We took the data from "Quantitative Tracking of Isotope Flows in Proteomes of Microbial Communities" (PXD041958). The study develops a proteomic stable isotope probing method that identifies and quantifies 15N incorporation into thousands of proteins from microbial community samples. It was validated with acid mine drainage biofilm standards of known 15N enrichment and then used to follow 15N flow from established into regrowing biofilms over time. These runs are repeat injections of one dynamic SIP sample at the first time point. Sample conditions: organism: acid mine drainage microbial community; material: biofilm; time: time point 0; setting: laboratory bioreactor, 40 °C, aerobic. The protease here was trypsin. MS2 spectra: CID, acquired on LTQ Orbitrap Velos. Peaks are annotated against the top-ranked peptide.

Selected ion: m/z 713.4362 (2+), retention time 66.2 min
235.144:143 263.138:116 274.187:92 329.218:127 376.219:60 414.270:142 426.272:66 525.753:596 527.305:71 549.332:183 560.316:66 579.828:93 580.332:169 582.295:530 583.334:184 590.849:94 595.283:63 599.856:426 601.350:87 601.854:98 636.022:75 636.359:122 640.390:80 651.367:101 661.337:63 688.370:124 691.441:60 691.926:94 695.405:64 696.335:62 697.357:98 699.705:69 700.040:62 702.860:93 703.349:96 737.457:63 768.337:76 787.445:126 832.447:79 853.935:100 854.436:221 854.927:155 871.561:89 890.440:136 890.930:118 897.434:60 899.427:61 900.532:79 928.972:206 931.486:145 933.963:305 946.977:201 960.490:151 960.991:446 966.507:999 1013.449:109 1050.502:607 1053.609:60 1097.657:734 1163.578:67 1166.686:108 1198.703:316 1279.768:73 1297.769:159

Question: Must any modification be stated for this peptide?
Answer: No modifications to list.

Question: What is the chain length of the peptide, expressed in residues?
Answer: Its length is 14 residues.

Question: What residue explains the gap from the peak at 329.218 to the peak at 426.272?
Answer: That is a gap of 97.054, so it matches proline (P) (residue mass 97.053).

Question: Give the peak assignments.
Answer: 329.218 [b3], 426.272 [b4], 527.305 [b11++], 549.332 [y11++], 590.849 [y12-H2O++], 599.856 [y12++], 640.390 [b13++], 871.561 [y9], 1053.609 [b11], 1097.657 [y11], 1166.686 [b12], 1198.703 [y12], 1279.768 [b13], 1297.769 [y13]

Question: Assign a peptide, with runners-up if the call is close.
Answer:
- KVTPETGAVVAILK	0.99